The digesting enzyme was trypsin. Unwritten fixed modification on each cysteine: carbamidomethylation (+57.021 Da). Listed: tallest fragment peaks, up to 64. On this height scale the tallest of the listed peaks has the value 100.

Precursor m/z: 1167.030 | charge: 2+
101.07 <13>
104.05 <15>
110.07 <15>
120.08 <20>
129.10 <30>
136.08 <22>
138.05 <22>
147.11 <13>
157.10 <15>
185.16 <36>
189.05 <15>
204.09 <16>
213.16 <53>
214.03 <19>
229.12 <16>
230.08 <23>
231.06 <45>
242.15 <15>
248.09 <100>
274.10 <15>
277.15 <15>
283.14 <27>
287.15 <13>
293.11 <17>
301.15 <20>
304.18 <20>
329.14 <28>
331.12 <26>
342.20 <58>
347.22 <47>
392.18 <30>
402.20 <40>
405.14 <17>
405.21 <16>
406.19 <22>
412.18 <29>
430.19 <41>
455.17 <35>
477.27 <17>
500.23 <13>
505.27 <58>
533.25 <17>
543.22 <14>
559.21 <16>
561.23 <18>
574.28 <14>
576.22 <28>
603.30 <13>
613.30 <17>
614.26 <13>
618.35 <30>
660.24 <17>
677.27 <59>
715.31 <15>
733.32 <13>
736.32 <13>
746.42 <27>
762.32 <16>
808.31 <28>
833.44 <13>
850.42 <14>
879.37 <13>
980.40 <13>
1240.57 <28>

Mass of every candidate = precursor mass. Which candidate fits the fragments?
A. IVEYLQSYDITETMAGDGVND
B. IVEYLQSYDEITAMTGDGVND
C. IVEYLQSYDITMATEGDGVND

B = IVEYLQSYDEITAMTGDGVND.

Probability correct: 99%
Marked peaks: 248.09 (y2), 576.22 (y6), 677.27 (y7), 808.31 (y8), 879.37 (y9), 980.40 (y10), 213.16 (b2), 342.20 (b3), 505.27 (b4), 618.35 (b5), 746.42 (b6), 833.44 (b7), 1240.57 (b10), 230.08 (y2-H2O), 231.06 (y2-NH3), 329.14 (y3-H2O), 559.21 (y6-NH3), 660.24 (y7-NH3), 185.16 (a2), 477.27 (a4), 129.10 (int GV-CO), 157.10 (int GV), 229.12 (int VE), 242.15 (int LQ), 274.10 (int TGD), 277.15 (int YL), 293.11 (int EY), 331.12 (int TGDG), 392.18 (int VEY), 405.21 (int YLQ), 406.19 (int EYL), 101.07 (Q immonium), 104.05 (M immonium), 136.08 (Y immonium)